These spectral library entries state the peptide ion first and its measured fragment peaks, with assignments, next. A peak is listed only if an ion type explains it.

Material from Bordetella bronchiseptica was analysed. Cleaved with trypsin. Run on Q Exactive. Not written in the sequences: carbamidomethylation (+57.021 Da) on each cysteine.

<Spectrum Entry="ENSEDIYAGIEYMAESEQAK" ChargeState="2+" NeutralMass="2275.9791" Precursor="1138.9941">
<Mz>102.055 129.102 130.086 136.076 147.112 199.071 201.123 202.082 216.097 217.081 218.150 226.082 229.118 243.133 244.092 245.076 293.112 313.114 314.095 328.198 329.180 331.124 332.107 345.140 346.208 442.156 446.150 475.253 495.190 557.183 558.173 562.283 575.193 660.281 670.266 671.253 688.278 691.325 762.362 893.402 1056.467 1185.508 1298.595 1355.614 1426.653 1589.714</Mz>
<RelativeIntensity>0.344 0.261 0.140 0.491 0.241 0.576 0.221 0.284 0.136 0.498 0.243 0.513 0.153 0.191 0.531 0.208 0.187 0.708 0.345 0.247 0.331 0.344 0.932 0.202 0.380 0.354 0.389 0.311 0.143 0.982 0.417 1.000 0.521 0.191 0.285 0.219 0.178 0.546 0.817 0.445 0.508 0.665 0.216 0.961 0.699 0.713</RelativeIntensity>
<ion>"a1" "y1-18" "y1-17" "imm(Y)" "y1" "internal SE-18" "y2-17" "internal NS" "a2" "internal SE" "y2" "b2-18" "internal DI" "internal IE" "b2" "internal ED" "internal EY" "b3-18" "b3-17" "y3-18" "y3-17" "b3" "internal SED" "internal SEQ" "y3" "b4-18" "internal NSED" "y4" "internal EYMA" "b5-18" "b5-17" "y5" "b5" "a6" "b6-18" "b6-17" "b6" "y6" "y7" "y8" "y9" "y10" "y11" "y12" "y13" "y14"</ion>
</Spectrum>
Assignment confidence: high

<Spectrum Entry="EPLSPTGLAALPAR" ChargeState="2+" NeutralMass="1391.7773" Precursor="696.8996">
<Mz>102.056 158.093 175.119 199.108 209.092 246.157 343.210 409.210 456.293 527.331 598.368 768.473 966.577 1053.607 1166.683</Mz>
<RelativeIntensity>0.242 0.157 0.582 0.344 0.260 0.192 0.394 0.289 0.151 0.164 0.406 0.289 1.000 0.279 0.153</RelativeIntensity>
<ion>"a1" "y1-17" "y1" "a2" "b2-18" "y2" "y3" "b4-18" "y4" "y5" "y6" "y8" "y10" "y11" "y12"</ion>
</Spectrum>
Assignment confidence: high

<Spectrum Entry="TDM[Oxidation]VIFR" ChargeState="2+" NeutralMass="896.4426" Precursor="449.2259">
<Mz>112.087 120.081 158.093 175.119 189.087 199.072 217.082 300.120 305.161 322.185 364.116 435.272 534.341 617.376 681.376</Mz>
<RelativeIntensity>0.181 0.499 0.199 1.000 0.304 0.139 0.373 0.097 0.230 0.364 0.154 0.646 0.626 0.543 0.157</RelativeIntensity>
<ion>"imm(R-17)" "imm(F)" "y1-17" "y1" "a2" "b2-18" "b2" "b3-64" "y2-17" "y2" "b3" "y3" "y4" "y5-64" "y5"</ion>
</Spectrum>
Assignment confidence: fairly high

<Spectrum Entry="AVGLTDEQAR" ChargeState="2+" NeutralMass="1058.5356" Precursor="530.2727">
<Mz>101.071 102.056 112.087 143.118 158.093 171.113 175.119 187.144 197.129 215.139 217.082 228.134 246.156 374.215 503.257 618.287 719.332 889.438</Mz>
<RelativeIntensity>0.148 0.067 0.089 1.000 0.119 0.370 0.515 0.257 0.062 0.055 0.043 0.382 0.050 0.054 0.188 0.103 0.309 0.414</RelativeIntensity>
<ion>"imm(Q)" "imm(E)" "imm(R-17)" "a2" "y1-17" "b2" "y1" "internal LT-28" "internal LT-18" "internal LT" "internal TD" "b3" "y2" "y3" "y4" "y5" "y6" "y8"</ion>
</Spectrum>
Assignment confidence: high

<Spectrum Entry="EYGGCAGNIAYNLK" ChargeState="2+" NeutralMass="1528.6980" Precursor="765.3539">
<Mz>102.055 115.050 129.102 130.086 133.043 136.076 147.113 200.139 228.134 243.108 260.196 265.118 275.079 275.104 278.114 285.156 293.112 332.123 346.117 349.151 356.192 357.213 374.239 389.146 520.275 537.303 549.175 608.340 721.433 835.462 892.485 904.357 963.522 1123.565 1180.562 1237.603</Mz>
<RelativeIntensity>0.216 0.134 0.400 0.239 0.388 0.821 0.367 0.148 0.089 0.068 0.256 1.000 0.130 0.554 0.226 0.109 0.091 0.365 0.066 0.153 0.141 0.168 0.434 0.242 0.064 0.408 0.106 0.479 0.130 0.131 0.466 0.070 0.325 0.118 0.077 0.203</RelativeIntensity>
<ion>"a1" "internal GG" "y1-18" "y1-17" "imm(C(cam))" "imm(Y)" "y1" "internal NI-28" "internal NI" "internal AGN" "y2" "a2" "internal GGC" "b2-18" "internal YN" "internal GNI" "b2" "b3-18" "internal GGCA" "internal AYN" "internal AGNI" "y3-17" "y3" "b4-18" "y4-17" "y4" "b5-18" "y5" "y6" "y7" "y8" "b9-18" "y9" "y10" "y11" "y12"</ion>
</Spectrum>
Assignment confidence: high